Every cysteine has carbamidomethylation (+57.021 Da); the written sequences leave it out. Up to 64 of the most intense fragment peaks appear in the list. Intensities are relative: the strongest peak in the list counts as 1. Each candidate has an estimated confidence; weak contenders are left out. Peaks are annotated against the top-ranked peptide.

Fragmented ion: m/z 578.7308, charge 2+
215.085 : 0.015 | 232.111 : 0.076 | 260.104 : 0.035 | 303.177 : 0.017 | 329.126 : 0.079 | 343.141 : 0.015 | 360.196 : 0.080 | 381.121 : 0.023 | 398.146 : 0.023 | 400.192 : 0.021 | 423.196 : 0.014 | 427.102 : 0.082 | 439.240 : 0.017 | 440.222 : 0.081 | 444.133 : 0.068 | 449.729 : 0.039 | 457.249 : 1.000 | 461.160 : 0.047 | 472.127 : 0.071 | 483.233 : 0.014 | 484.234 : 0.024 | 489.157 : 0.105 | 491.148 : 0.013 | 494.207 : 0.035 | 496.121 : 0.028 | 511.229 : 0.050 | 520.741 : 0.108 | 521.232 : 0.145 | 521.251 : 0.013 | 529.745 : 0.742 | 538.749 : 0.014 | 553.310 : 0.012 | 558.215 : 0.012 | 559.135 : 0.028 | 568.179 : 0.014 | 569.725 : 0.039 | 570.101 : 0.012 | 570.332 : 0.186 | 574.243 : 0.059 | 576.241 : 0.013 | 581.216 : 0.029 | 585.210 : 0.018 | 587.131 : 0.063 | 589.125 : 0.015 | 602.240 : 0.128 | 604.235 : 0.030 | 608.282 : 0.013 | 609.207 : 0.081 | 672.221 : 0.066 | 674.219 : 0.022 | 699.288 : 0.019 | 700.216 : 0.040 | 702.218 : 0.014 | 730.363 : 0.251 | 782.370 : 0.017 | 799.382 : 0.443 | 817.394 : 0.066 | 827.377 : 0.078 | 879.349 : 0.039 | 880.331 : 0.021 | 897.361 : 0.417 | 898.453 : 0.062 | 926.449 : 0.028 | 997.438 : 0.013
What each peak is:
m/z 303.177: y2+ +QR
m/z 360.196: y3+ +G
m/z 457.249: y4+ +P
m/z 570.332: y5+ +L
m/z 730.363: y6+ +C
m/z 897.361: y7+ +S[+79.9663]
m/z 260.104: b2+ +CV
m/z 427.102: b3+ +S[+79.9663]
m/z 587.131: b4+ +C
m/z 700.216: b5+ +L
m/z 439.240: y4-H2O+
m/z 440.222: y4-NH3+
m/z 553.310: y5-NH3+
m/z 799.382: y7-H3PO4+
m/z 879.349: y7-H2O+
m/z 880.331: y7-NH3+
m/z 400.192: y7-H3PO4++
m/z 898.453: y8-H3PO4+
m/z 449.729: y8-H3PO4++
m/z 329.126: b3-H3PO4+
m/z 489.157: b4-H3PO4+
m/z 602.240: b5-H3PO4+
m/z 699.288: b6-H3PO4+
m/z 232.111: a2+
m/z 559.135: a4+
m/z 672.221: a5+
m/z 529.745: parent-H3PO4++
m/z 569.725: parent-H2O++
Sequence: CVS[+79.9663]CLPGQR
Est. probability: 99%
Mods: phosphorylation on S3
Formula: C42H74N15O17PS2
Mass error: -8.3 ppm
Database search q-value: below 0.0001
Protein: Talin-1 (TLN1, Q9Y490)
Protein positions: 1199-1207
Species: Homo sapiens
Observed mass: 1155.447 Da
Residues whose order the peaks leave open: C1-V2, Q8-R9

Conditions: The sample originates from Homo sapiens. Protein cleavage by trypsin. Spectra from autoflex.